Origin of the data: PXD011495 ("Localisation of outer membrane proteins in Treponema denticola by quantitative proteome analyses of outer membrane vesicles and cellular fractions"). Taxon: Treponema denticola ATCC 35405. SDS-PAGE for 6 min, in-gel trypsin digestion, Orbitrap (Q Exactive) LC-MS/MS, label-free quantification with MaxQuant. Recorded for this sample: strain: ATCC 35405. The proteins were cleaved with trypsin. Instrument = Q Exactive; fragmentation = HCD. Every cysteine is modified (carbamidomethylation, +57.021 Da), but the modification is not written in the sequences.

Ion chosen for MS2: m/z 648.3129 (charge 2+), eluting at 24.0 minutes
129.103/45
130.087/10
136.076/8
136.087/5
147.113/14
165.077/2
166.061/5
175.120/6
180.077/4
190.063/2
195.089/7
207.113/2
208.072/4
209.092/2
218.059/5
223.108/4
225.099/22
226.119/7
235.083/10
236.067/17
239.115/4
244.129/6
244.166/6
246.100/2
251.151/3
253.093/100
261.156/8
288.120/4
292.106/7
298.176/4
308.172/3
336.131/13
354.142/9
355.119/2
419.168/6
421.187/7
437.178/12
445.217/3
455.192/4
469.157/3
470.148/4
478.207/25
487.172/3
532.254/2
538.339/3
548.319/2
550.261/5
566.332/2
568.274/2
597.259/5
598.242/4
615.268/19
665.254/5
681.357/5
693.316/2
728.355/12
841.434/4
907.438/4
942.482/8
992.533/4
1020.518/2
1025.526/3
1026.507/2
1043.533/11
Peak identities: 147.11 -> y1 +K, 261.16 -> y2 +N, 421.19 -> y3 +C, 478.21 -> y4 +G, 615.27 -> y5 +H, 728.36 -> y6 +L, 841.43 -> y7 +I, 942.48 -> y8 +T, 1043.53 -> y9 +T, 253.09 -> b2 +DH, 354.14 -> b3 +T, 455.19 -> b4 +T, 568.27 -> b5 +I, 681.36 -> b6 +L, 129.10 -> y1-H2O, 130.09 -> y1-NH3, 244.13 -> y2-NH3, 598.24 -> y5-NH3, 1025.53 -> y9-H2O, 1026.51 -> y9-NH3, 235.08 -> b2-H2O, 336.13 -> b3-H2O, 437.18 -> b4-H2O, 550.26 -> b5-H2O, 225.10 -> a2, 190.06 -> internal GC-CO, 195.09 -> internal HG, 218.06 -> internal GC, 239.12 -> internal HT, 251.15 -> internal LH, 308.17 -> internal LHG, 355.12 -> internal HGC
Best hit: DHTTILHGCNK, confident
Modified residues: only the fixed ones
Elemental formula: C53H86N18O18S
Monoisotopic mass: 1294.6088 Da
Share of listed intensity explained: 74%
Observed mass: 1294.611 Da